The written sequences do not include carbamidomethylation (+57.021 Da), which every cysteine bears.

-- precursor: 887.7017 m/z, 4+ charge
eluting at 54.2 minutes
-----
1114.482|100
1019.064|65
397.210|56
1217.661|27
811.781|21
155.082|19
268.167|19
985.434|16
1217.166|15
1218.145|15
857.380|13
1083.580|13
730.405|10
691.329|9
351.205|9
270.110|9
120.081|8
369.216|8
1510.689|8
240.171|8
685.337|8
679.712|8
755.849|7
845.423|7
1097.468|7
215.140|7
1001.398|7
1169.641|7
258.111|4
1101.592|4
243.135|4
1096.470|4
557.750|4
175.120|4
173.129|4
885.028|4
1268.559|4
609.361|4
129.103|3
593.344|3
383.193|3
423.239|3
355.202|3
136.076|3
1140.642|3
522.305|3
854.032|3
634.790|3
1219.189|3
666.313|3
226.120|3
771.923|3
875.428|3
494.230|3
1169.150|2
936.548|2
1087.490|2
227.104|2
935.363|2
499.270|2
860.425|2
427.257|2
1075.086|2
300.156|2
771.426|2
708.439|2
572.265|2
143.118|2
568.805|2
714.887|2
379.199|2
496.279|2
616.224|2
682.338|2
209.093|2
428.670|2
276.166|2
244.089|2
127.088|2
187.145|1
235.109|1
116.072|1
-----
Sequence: ITFHGEGDQEPGLEPGDIIIVLDQKDHAVFTR with an M+1 precursor - 0.90
Modifications: none
Theoretical neutral mass: 3545.7791 Da
Share of listed intensity explained: 81%
Source protein: DnaJ homolog subfamily A member 1 (DNAJA1, P31689)
Location: 222-253
Species: Homo sapiens
Residues the ladder does not order: I1-T2, F3-H4, G5-E6, G7-D8, P11-G12, P15-I19, V21-D23, Q24-K25
Peak annotations:
120.08  immonium F
127.09  int(PG-CO)
155.08  int(PG)
175.12  y1
187.15  a2
209.09  int(EP-H2O)
215.14  b2
227.10  int(EP)
243.14  int(LE)
258.11  int(QE)
268.17  int(PGL)
270.11  int(PGD)
276.17  y2
300.16  int(GLE)
383.19  int(PGDI)
397.21  int(EPGL)
423.24  y3
496.28  int(PGDII)
499.27  b4
522.31  y4
557.75  b10^2
593.34  y5
609.36  int(PGDIII)
634.79  b12^2
679.71  y18^3
685.34  b6
691.33  b13^2
714.89  y12^2
730.41  y6
755.85  b14^2
771.43  y13^2
771.92  y13^2 13C
811.78  y22^3
845.42  y7
857.38  b8
985.43  b9
1019.06  y18^2
1075.09  y19-NH3^2
1083.58  y19^2
1096.47  b10-H2O
1097.47  b10-NH3
1101.59  y9
1114.48  b10
1217.17  y22^2
1217.66  y22^2 13C
1268.56  b12
1510.69  b14

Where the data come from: Origin (species): Homo sapiens. The protein sample was treated with trypsin for digestion. Peptide fragmentation: HCD.